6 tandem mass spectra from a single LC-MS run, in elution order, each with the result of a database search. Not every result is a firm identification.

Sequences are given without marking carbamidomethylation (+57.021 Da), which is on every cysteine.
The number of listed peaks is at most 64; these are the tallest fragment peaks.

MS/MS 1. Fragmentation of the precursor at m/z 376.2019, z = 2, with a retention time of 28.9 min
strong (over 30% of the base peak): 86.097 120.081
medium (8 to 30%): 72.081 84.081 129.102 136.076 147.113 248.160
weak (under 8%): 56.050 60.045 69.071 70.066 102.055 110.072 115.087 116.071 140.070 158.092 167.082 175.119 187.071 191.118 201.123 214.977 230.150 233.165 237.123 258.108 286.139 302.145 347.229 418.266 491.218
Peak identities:
- 147.113: y1 +K
- 248.160: y2 +T
- 347.229: y3 +V
- 418.266: y4 +A
- 129.102: y1-H2O
- 230.150: y2-H2O
- 201.123: y4-NH3²⁺
- 191.118: a2
- 187.071: int AD
- 258.108: int ADA
- 286.139: int DAV
- 72.081: immonium V
- 84.081: immonium K-NH3
- 120.081: immonium F
Peptide call: FADAVTK
Probability correct: 80%
Other contenders: none in contention
Neutral mass: 750.389 Da

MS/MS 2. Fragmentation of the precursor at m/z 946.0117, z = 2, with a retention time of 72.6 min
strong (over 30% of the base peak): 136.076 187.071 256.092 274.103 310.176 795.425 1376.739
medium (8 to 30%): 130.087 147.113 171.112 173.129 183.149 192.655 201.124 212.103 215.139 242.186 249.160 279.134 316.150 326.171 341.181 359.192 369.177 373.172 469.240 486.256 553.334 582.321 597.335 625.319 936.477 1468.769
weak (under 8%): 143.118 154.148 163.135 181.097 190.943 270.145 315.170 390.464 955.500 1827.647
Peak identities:
- 147.113: y1 +K
- 310.176: y2 +Y
- 625.319: y5 +SDI
- 795.425: y7 +GL
- 1376.739: y13
- 187.071: b2 +AD
- 274.103: b3 +S
- 1468.769: b15
- 130.087: y1-NH3
- 256.092: b3-H2O
- 369.177: b4-H2O
- 143.118: int IG-CO
- 171.112: int IG
- 173.129: int SL-CO
- 201.124: int SL
- 212.103: int PN
- 242.186: int LK
- 316.150: int DSL
- 373.172: int GLSD
- 469.240: int PNGSL
- 582.321: int PNGSLI
- 136.076: immonium Y
Peptide call: ADSLKPNGSLIGLSDIYK
Probability correct: 90%
Other contenders: none in contention
Mods: none | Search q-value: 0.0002 | Neutral mass: 1890.009 Da | Termini: one end was not made by the enzyme

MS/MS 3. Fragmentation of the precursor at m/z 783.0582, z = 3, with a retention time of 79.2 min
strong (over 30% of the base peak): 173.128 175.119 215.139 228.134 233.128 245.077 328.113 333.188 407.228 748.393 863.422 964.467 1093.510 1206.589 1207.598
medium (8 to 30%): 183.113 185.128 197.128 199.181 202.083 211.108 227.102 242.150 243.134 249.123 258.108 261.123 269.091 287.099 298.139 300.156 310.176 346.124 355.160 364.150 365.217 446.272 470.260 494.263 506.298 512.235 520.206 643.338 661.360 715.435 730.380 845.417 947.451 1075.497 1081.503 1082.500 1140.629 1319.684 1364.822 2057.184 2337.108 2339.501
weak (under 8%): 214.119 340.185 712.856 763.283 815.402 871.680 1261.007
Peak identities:
- 175.119: y1 +R
- 333.188: y3 +AS
- 446.272: y4 +I
- 661.360: y6 +NT
- 748.393: y7 +S
- 863.422: y8 +D
- 964.467: y9 +T
- 1093.510: y10 +E
- 1206.589: y11 +L
- 1319.684: y12 +I
- 185.128: b2 +AI
- 300.156: b3 +D
- 730.380: y7-H2O
- 845.417: y8-H2O
- 947.451: y9-NH3
- 1075.497: y10-H2O
- 512.235: b5-H2O
- 197.128: int TI-H2O
- 202.083: int SN
- 215.139: int TI
- 243.134: int LE
- 245.077: int DE
- 287.099: int DNG
- 328.113: int DET-H2O
- 346.124: int DET
- 1207.598: y11 M+1
Peptide call: AIDETIDNGVILETDSNTIASR
Probability correct: 99%
Other contenders: none in contention
Mods: none | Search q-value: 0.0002 | Neutral mass: 2346.153 Da | Termini: one end was not made by the enzyme

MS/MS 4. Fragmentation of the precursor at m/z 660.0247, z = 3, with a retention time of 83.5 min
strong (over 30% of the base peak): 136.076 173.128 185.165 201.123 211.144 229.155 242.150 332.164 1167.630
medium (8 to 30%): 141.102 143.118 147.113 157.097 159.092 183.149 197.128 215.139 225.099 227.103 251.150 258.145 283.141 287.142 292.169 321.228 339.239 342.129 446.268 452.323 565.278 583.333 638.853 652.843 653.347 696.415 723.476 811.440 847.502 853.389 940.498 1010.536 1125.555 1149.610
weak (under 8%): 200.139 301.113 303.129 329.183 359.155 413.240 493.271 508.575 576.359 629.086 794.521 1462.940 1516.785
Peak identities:
- 811.440: y7
- 339.239: b3 +KPI
- 452.323: b4 +L
- 723.476: b7 +ISA
- 794.521: b8 +A
- 1167.630: b11 +EED
- 652.843: b12²⁺ +H
- 321.228: b3-H2O
- 1149.610: b11-H2O
- 653.347: b12²⁺ M+1
Peptide call: KPILISAAEEDHIFPANL
Probability correct: 80%
Other contenders: none in contention
Neutral mass: 1977.052 Da

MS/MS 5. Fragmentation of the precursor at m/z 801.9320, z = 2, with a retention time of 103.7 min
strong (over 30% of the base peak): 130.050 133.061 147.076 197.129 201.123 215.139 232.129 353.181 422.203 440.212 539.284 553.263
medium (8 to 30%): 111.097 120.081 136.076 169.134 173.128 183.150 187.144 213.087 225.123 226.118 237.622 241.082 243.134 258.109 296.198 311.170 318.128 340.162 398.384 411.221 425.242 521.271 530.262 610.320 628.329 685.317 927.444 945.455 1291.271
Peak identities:
- 133.061: y1 +N
- 232.129: y2 +V
- 243.134: b2 +EI
- 628.329: b6
- 945.455: b9 +SET
- 225.123: b2-H2O
- 353.181: b3-H2O
- 440.212: b4-H2O
- 539.284: b5-H2O
- 610.320: b6-H2O
- 927.444: b9-H2O
- 215.139: a2
- 318.128: int SET
Peptide call: EIQSVASETLISIVN
Probability correct: 90%
Other contenders: none in contention
Mods: none | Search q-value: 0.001 | Neutral mass: 1601.849 Da | Termini: one end was not made by the enzyme

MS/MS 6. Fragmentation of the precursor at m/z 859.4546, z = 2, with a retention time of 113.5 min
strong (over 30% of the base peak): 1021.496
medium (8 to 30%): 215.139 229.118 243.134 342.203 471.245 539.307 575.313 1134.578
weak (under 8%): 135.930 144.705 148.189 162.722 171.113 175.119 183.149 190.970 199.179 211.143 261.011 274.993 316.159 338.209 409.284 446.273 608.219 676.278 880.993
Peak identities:
- 175.119: y1 +R
- 446.273: y4 +LSA
- 575.313: y5 +E
- 1021.496: y9
- 1134.578: y10 +L
- 243.134: b2 +EL
- 471.245: b4 +LD
- 316.159: y3-NH3
- 338.209: b3-H2O
- 215.139: a2
- 183.149: int LP-CO
- 211.143: int LP
- 229.118: int LD
- 342.203: int LLD
Peptide call: ELLDLLPFSDELSAR
Probability correct: 99%
Other contenders: none in contention
Mods: none | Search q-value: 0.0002 | Neutral mass: 1716.895 Da | Termini: one end was not made by the enzyme

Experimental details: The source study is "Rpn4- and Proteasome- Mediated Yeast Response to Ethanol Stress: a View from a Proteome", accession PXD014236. Origin (species): Saccharomyces cerevisiae. Baker's yeast strains (wild type, RPN4 deletion, and reduced-proteasome PRE1 promoter mutant) were exposed briefly to ethanol. The proteomes were compared to see how the ubiquitin-proteasome system and Rpn4 shape the ethanol stress response. The sample: medium: YPD. The enzyme used for digestion was trypsin. These spectra were measured on Q Exactive HF.